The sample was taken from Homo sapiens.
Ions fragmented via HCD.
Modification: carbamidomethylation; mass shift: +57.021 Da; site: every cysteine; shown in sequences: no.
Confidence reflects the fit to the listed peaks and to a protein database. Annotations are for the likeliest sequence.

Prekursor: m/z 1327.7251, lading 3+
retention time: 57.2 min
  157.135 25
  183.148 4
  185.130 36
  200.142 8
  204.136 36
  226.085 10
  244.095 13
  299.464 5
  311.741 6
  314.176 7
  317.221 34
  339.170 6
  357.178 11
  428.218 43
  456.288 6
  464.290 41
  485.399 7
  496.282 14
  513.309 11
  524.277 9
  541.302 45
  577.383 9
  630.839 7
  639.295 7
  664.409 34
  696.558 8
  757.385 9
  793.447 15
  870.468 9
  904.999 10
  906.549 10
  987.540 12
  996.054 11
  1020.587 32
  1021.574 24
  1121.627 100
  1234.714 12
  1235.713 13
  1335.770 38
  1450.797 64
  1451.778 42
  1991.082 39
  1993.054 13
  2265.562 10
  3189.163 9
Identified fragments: 157.14 AI-CO internal; 185.13 AI internal; 204.14 y2; 226.09 EN-H2O internal; 244.10 EN internal; 314.18 AIE internal; 317.22 y3; 339.17 IEN-H2O internal; 357.18 IEN internal; 428.22 AIEN internal; 464.29 y4; 524.28 b9-H2O++; 577.38 y5; 664.41 y6; 793.45 y7; 906.55 y8; 987.54 y18-NH3++; 996.05 b17++; 1020.59 y9; 1121.63 y10; 1234.71 y11; 1235.71 y11 iso1; 1335.77 y12; 1450.80 y13; 1991.08 b17
ID: SNLHQLQMLELGSNRIRAIENIDTLTNLESLFLGK (prob. 0.90)
Elemental formula: C173H290N50O55S
Precursor mass error: +9.6 ppm
Intensity explained: 72%
Backbone bonds with an ion: 13 of 34
Protein: Protein phosphatase 1 regulatory subunit 7 (PPP1R7, Q15435)
Position in protein: 183-217
Organism: Homo sapiens
Precursor neutral mass: 3980.153 Da
Stretches of unproven order: S1-R17, A18-I22, G34-K35